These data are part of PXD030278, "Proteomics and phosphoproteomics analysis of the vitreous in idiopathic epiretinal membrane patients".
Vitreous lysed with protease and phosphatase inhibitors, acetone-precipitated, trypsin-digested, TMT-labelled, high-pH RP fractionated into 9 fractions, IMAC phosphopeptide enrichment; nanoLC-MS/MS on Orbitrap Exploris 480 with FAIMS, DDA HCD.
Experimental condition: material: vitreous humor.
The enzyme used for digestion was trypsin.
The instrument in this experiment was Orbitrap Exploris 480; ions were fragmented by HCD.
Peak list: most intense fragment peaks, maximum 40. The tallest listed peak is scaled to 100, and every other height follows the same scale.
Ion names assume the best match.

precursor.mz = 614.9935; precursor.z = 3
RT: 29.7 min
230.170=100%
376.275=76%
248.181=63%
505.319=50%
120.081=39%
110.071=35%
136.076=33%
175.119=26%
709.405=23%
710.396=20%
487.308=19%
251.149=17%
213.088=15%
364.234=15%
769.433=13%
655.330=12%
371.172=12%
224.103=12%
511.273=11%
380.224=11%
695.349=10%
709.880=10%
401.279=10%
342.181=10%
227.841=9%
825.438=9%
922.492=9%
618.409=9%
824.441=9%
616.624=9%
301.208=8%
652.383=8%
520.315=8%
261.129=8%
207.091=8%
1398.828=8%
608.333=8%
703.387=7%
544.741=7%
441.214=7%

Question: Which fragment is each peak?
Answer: [(230.170, "cleaved tag"), (376.275, "y1"), (505.319, "y2"), (120.081, "Imm-F"), (110.071, "Imm-H"), (709.405, "y4"), (487.308, "y2-H2O"), (251.149, "b2"), (213.088, "internal PD"), (364.234, "b3"), (511.273, "b4"), (695.349, "b6"), (825.438, "y5 isotope"), (922.492, "b8"), (824.441, "y5"), (652.383, "y3"), (261.129, "internal IM[Oxidation]"), (608.333, "b5")]

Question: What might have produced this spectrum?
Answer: IHIM[Oxidation]PSLNPDGFEK[TMT6plex]
Confidence in the match: 95%

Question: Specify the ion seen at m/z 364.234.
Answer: m/z 364.234 is identified as b3, representing the first 3 residues (IHI), charge 1+.